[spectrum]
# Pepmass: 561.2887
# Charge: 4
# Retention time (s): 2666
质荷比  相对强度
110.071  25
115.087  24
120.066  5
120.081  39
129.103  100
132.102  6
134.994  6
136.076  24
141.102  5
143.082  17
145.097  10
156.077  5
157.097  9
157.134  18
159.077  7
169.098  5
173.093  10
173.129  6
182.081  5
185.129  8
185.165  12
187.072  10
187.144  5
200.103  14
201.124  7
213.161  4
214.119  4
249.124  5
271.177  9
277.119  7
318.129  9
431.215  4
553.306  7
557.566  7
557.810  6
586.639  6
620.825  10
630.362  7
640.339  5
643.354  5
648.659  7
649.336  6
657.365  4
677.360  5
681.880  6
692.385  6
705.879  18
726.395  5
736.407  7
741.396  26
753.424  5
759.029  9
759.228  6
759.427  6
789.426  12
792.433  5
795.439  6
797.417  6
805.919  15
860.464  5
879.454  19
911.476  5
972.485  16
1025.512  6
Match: AAGVGEFEAGISKNGQTREHAL
Confidence: 90%
Could also be: none found
Modifications: none; Chemical formula: C95H152N30O33; Calculated mass: 2241.1138 Da; Matched intensity: 40%; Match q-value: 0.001; Residues whose order the peaks leave open: G5-E6, S12-K13, G15-Q16, T17-A21
Identified fragments: 132.102 = y1; 726.395 = y6; 911.476 = y8; 1025.512 = y9; 620.825 = y11++; 677.360 = y12++; 705.879 = y13++; 741.396 = y14++; 805.919 = y15++; 879.454 = y16++; 586.639 = y16+++; 972.485 = y18++; 648.659 = y18+++; 143.082 = b2; 200.103 = b3; 185.129 = y2-H2O; 115.087 = a2; 214.119 = internal GVG; 110.071 = immonium H; 120.081 = immonium F

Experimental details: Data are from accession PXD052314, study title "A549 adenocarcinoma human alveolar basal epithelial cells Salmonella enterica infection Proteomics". The study covers Escherichia coli and Homo sapiens. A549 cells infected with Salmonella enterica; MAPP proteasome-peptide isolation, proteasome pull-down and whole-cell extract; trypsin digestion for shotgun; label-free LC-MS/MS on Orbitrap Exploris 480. Sample details: strain: A549; material: cells. No digest: the peptides were measured without adding a protease. Measured on Orbitrap Exploris 480 (HCD).